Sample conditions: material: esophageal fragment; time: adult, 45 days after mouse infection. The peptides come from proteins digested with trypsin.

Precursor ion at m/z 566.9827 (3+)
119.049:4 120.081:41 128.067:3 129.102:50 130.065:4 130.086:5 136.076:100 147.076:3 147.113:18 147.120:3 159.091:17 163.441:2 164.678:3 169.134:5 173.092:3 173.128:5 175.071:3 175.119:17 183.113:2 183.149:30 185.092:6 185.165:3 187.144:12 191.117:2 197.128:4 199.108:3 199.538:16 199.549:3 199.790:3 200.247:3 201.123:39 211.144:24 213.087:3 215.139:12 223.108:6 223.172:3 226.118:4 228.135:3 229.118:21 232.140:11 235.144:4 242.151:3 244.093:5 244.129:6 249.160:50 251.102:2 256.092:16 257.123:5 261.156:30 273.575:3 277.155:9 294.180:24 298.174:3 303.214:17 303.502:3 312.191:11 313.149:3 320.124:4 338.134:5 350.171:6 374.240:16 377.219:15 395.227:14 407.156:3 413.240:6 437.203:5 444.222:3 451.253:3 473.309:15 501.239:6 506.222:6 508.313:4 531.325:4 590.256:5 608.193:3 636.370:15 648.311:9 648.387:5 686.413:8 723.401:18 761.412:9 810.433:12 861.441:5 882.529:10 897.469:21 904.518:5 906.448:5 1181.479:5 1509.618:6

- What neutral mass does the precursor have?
  With 1.00728 as the proton mass, (m/z − 1.00728) × 3 = 1697.926 Da.

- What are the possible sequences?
  LYPLTTLSSSYVINK - 0.99

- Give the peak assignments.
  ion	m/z
y1	147.113
y2	261.156
y3	374.240
y4	473.309
y5	636.370
y6	723.401
y7	810.433
y8	897.469
b2	277.155
y1-H2O	129.102
y1-NH3	130.086
y2-NH3	244.129
a2	249.160
internal-PLT-H2O	294.180
internal-PLT	312.191
internal-SSY-H2O	320.124
internal-SSY	338.134
internal-SYV	350.171
internal-PLTT	413.240
internal-SSYV	437.203
imm Y	136.076

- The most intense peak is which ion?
  Peak at m/z 136.076, assigned imm Y: the immonium ion of tyrosine.

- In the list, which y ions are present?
  y1, y2, y3, y4, y5, y6, y7 and y8.

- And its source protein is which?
  Bravo_FIGEY domain-containing protein (A0A5K4ELB7), residues 316 to 330; the same sequence is also encoded elsewhere (other genes: 1).

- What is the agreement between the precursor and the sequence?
  Against the calculated m/z of 566.9819, the error is +1.3 ppm.